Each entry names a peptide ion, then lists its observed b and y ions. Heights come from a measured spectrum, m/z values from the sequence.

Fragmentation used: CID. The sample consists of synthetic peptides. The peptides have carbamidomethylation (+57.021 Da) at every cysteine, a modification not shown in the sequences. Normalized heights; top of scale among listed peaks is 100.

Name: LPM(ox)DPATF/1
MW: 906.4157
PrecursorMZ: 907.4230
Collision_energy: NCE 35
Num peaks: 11
267.134 2 y2
338.171 2 y3
358.180 2 b3
435.224 44 y4
473.206 98 b4
550.251 13 y5
570.259 5 b5
641.296 37 b6
697.286 13 y6
742.344 100 b7
794.339 51 y7

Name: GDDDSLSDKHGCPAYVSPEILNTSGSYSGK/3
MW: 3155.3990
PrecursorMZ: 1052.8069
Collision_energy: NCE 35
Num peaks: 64
403.110 6 b4
454.230 5 y4
467.193 1 b9++
490.142 5 b5
507.249 2 y10++
541.262 6 y5
563.791 4 y11++
564.234 2 b11++
598.283 8 y6
603.226 11 b6
628.312 2 y12++
644.249 7 b12++
676.838 16 y13++
685.315 15 y7
690.258 4 b7
692.775 12 b13++
720.354 11 y14++
728.294 19 b14++
769.888 5 y15++
786.363 49 y8
805.285 11 b8
809.826 26 b15++
851.420 9 y16++
859.360 100 b16++
886.939 11 y17++
900.406 35 y9
902.876 76 b17++
933.380 9 b9
935.465 18 y18++
951.402 13 b18++
1013.490 31 y10
1015.480 45 y19++
1043.991 14 y20++
1070.438 4 b10
1072.465 27 b20++
1112.521 9 y21++
1126.574 12 y11
1127.460 24 b11
1129.008 34 b21++
1176.568 19 y22++
1186.029 8 b22++
1236.553 8 b23++
1255.616 6 y12
1280.069 7 b24++
1287.491 28 b12
1308.580 2 b25++
1334.140 4 y25++
1352.096 5 b26++
1352.669 68 y13
1377.656 6 y26++
1384.543 5 b13
1433.627 6 b27++
1439.701 51 y14
1455.580 8 b14
1477.143 2 b28++
1492.682 2 y28++
1505.654 6 b29++
1538.770 13 y15
1618.644 4 b15
1701.833 6 y16
1717.712 9 b16
1772.870 4 y17
1804.744 7 b17
1869.923 2 y18

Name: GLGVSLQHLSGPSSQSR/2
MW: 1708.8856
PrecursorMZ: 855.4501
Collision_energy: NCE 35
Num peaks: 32
327.203 2 b4
390.210 2 y3
396.722 1 b8++
414.235 2 b5
477.242 5 y4
527.319 2 b6
528.265 4 y10++
564.274 3 y5
592.294 2 y11++
648.836 3 y12++
655.377 4 b7
661.326 25 y6
692.352 21 y13++
718.348 57 y7
741.887 6 y14++
770.397 27 y15++
792.436 26 b8
805.380 100 y8
826.939 2 y16++
905.520 49 b9
918.464 54 y9
992.552 30 b10
1049.574 14 b11
1055.523 74 y10
1146.627 1 b12
1183.581 27 y11
1233.659 2 b13
1296.666 8 y12
1320.691 1 b14
1383.698 15 y13
1448.749 2 b15
1535.781 2 b16

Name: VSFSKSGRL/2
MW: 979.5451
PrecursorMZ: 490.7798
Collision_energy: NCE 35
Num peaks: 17
187.108 5 b2
280.679 4 y5++
288.203 1 y2
324.195 9 y6++
334.176 2 b3
345.224 9 y3
397.730 98 y7++
421.208 7 b4
425.233 16 b8++
432.257 60 y4
441.246 100 y8++
549.303 3 b5
560.352 25 y5
636.335 4 b6
647.383 39 y6
794.452 18 y7
881.484 4 y8

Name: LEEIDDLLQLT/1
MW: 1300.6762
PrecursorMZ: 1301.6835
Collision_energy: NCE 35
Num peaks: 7
485.261 3 b4
600.288 2 b5
715.314 6 b6
828.399 19 b7
941.483 34 b8
1069.541 61 b9
1182.625 100 b10

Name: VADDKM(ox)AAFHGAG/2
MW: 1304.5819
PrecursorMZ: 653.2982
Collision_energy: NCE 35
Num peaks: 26
286.140 6 b3
315.653 2 y7++
341.157 28 y4
401.167 13 b4
409.689 3 b8++
453.219 16 y9++
483.223 4 b9++
488.225 26 y5
510.732 52 y10++
529.262 17 b5
551.753 57 b10++
559.262 25 y6
568.245 52 y11++
580.264 48 b11++
603.764 31 y12++
615.782 100 b12++
630.299 22 y7
676.297 5 b6
747.334 24 b7
777.335 22 y8
818.371 28 b8
905.430 17 y9
965.440 37 b9
1020.457 5 y10
1102.499 4 b10
1135.484 9 y11

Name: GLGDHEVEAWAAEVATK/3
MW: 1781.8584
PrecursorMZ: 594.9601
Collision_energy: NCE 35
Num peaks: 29
248.160 7 y2
319.198 5 y3
345.195 5 y7++
418.266 7 y4
419.190 5 b8++
438.235 19 y8++
454.709 15 b9++
473.753 9 y9++
480.220 1 b5
538.275 5 y10++
547.749 100 b10++
583.267 44 b11++
609.263 1 b6
618.346 85 y6
683.307 17 b13++
689.383 58 y7
708.331 5 b7
720.859 4 y13++
732.841 17 b14++
768.360 46 b15++
778.373 5 y14++
806.884 5 y15++
818.884 10 b16++
837.374 7 b8
863.426 2 y16++
875.462 11 y8
908.411 21 b9
946.499 2 y9
1094.490 4 b10

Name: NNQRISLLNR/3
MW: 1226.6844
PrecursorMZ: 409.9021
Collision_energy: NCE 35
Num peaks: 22
201.627 8 y3++
229.093 10 b2
257.130 8 b4++
258.169 13 y4++
289.162 28 y2
301.685 8 y5++
313.672 17 b5++
357.152 30 b3
358.227 3 y6++
402.246 72 y3
436.277 28 y7++
470.272 8 b8++
500.307 100 y8++
513.253 10 b4
515.330 45 y4
527.294 2 b9++
557.328 37 y9++
602.362 43 y5
626.337 7 b5
713.369 5 b6
715.446 3 y6
826.453 2 b7

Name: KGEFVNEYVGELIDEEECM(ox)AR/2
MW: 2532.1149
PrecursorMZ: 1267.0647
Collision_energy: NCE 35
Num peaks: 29
553.222 5 y4
561.303 11 b5
562.275 5 b10++
675.346 11 b6
682.265 11 y5
804.389 16 b7
811.307 11 y6
940.350 68 y7
967.452 26 b8
990.957 32 b17++
1055.377 58 y8
1066.520 58 b9
1123.542 5 b10
1168.461 32 y9
1174.506 11 y19++
1203.017 11 y20++
1252.584 26 b11
1281.545 32 y10
1365.668 21 b12
1410.588 11 y11
1467.609 100 y12
1478.753 32 b13
1566.677 37 y13
1593.780 58 b14
1722.822 11 b15
1729.741 32 y14
1851.865 11 b16
1858.783 11 y15
1972.826 16 y16

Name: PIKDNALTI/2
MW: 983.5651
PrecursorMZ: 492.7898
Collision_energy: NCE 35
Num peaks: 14
211.144 10 b2
233.150 59 y2
339.239 3 b3
346.234 4 y3
376.719 10 b7++
427.243 55 b8++
454.266 7 b4
531.314 1 y5
568.309 3 b5
639.346 11 b6
752.430 100 b7
774.436 42 y7
853.478 11 b8
887.520 4 y8

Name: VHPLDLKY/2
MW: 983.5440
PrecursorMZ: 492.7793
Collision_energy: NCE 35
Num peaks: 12
182.081 3 y1
237.135 61 b2
310.176 3 y2
326.189 2 y5++
402.242 5 b7++
423.260 21 y3
443.245 7 y7++
447.271 1 b4
562.298 21 b5
675.382 10 b6
748.424 100 y6
803.477 4 b7

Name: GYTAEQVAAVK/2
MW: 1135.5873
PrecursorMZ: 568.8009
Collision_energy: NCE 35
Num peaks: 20
221.092 13 b2
246.181 20 y2
317.218 75 y3
322.140 27 b3
372.716 1 y7++
388.255 40 y4
393.177 10 b4
458.759 72 y9++
487.324 22 y5
522.219 14 b5
540.290 2 y10++
615.382 33 y6
650.278 10 b6
744.425 66 y7
749.346 28 b7
815.462 56 y8
820.384 81 b8
891.421 31 b9
916.510 60 y9
990.489 100 b10

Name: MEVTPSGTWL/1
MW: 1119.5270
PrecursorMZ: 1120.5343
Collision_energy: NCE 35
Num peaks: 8
461.206 1 b4
645.291 2 b6
660.335 100 y6
702.313 4 b7
761.383 33 y7
803.360 20 b8
860.451 8 y8
989.494 40 y9